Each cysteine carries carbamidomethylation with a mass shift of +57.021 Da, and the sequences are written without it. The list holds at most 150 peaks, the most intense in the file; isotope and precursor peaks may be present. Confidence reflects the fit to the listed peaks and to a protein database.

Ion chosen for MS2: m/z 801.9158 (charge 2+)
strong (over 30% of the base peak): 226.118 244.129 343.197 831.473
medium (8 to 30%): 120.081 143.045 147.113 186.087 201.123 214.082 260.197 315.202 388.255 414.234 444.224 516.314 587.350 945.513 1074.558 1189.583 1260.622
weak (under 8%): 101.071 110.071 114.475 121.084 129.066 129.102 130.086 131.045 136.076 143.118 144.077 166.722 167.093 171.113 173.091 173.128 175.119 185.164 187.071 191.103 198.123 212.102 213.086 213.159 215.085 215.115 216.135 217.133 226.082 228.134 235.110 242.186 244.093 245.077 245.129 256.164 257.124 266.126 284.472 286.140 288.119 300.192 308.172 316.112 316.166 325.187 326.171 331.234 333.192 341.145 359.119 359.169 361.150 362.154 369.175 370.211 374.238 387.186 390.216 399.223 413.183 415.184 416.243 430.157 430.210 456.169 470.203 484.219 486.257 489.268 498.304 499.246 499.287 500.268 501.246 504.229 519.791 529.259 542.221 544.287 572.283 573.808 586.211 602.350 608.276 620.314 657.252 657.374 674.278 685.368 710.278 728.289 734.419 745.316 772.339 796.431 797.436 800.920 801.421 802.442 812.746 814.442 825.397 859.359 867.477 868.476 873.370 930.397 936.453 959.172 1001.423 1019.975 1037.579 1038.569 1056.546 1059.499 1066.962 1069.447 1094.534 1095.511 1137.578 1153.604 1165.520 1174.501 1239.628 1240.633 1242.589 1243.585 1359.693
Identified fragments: 101.071: Imm-Q, 120.081: Imm-F, 121.084: Imm-F M+1, 129.066: int GA, 129.102: y(1)-H2O, 130.086: y(1)-NH3, 131.045: b(1), 143.118: int VA-CO, 147.113: y(1), 171.113: int VA, 185.164: int LV-CO, 186.087: int QG, 187.071: int AD, 212.102: int NP, 213.159: int LV, 216.135: a(2), 217.133: int PF-CO, 226.082: int EN-H2O, 226.118: b(2)-H2O, 242.186: y(2)-H2O, 244.093: int EN, 244.129: b(2), 245.077: int DE, 245.129: int PF, 257.124: int AQG, 260.197: y(2), 286.140: int VAD, 315.202: a(3), 316.112: int ADE, 316.166: int PFA, 325.187: b(3)-H2O, 331.234: y(3), 341.145: int ENP, 343.197: b(3), 359.119: int DEN, 359.169: int NPF, 370.211: int QGAL, 388.255: y(4), 399.223: int LVAD, 414.234: b(4), 415.184: int VADE, 416.243: y(8)++, 430.157: int ADEN, 430.210: int NPFA, 444.224: int PFAQ, 456.169: int DENP, 499.287: y(5)-NH3, 501.246: int PFAQG, 516.314: y(5), 529.259: b(5), 572.283: int PFAQGA, 587.350: y(6), 734.419: y(7), 772.339: b(7), 814.442: y(8)-NH3, 831.473: y(8), 945.513: y(9), 1056.546: y(10)-H2O, 1074.558: y(10), 1189.583: y(11), 1260.622: y(12), 1359.693: y(13)
Peptide candidates: {"[Carbamyl]-SLVADENPFAQGALK": 0.99}
PTMs: carbamylation on the N-terminus | Mass error: +7.6 ppm | Share of listed intensity explained: 73% | Cleavages seen: 14 of 14 | Organism: Homo sapiens | Neutral mass: 1601.817 Da | Order taken from the database: none

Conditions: The sample was sourced from Homo sapiens. Recorded for this sample: clinical group: histologically normal; time: adult; material: lung; extract: basic reversed-phase peptide fractionation; method: basic reversed-phase fractionation, LTQ Orbitrap Velos; fraction: 11. Note that fragmentation was by HCD.